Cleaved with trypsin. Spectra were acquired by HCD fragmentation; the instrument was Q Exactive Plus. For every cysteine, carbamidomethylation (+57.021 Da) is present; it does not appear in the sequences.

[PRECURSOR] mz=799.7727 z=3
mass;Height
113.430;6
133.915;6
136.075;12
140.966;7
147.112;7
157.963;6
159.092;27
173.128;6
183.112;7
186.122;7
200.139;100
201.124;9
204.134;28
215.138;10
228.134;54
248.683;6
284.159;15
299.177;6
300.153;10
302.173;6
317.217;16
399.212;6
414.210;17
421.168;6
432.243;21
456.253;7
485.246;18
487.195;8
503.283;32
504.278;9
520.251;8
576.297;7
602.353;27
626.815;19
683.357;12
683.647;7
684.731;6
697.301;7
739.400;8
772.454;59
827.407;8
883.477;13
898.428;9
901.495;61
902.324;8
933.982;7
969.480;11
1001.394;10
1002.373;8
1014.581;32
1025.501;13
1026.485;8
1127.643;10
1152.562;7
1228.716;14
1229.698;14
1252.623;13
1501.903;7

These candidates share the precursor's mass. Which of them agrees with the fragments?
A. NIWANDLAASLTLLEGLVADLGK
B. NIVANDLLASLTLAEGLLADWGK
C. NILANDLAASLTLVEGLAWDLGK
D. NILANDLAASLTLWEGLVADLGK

(A)
How many b and y ions match? 16 for A, 3 for B, 5 for C and 9 for D.

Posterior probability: 99%
Fragment assignments: 200.139 is a2+, 901.495 is y9+, 772.454 is y8+, 228.134 is b2+, 503.283 is y5+, 1014.581 is y10+, 204.134 is y2+, 602.353 is y6+, 159.092 is imm. W, 432.243 is y4+, 485.246 is b4+, 414.210 is b3+, 317.217 is y3+, 284.159 is SLT-H2O internal, 1228.716 is y12+, 883.477 is y9-H2O+, 1252.623 is b12-H2O+, 969.480 is b9+, 215.138 is LT internal, 300.153 is DLA internal, 201.124 is SL internal, 898.428 is b8+, 487.195 is WAND internal, 827.407 is b7+, 1152.562 is b11-NH3+, 697.301 is b6-NH3+, 183.112 is SL-H2O internal, 186.122 is y2-H2O+, 147.112 is y1+, 173.128 is SL-CO internal, 302.173 is SLT internal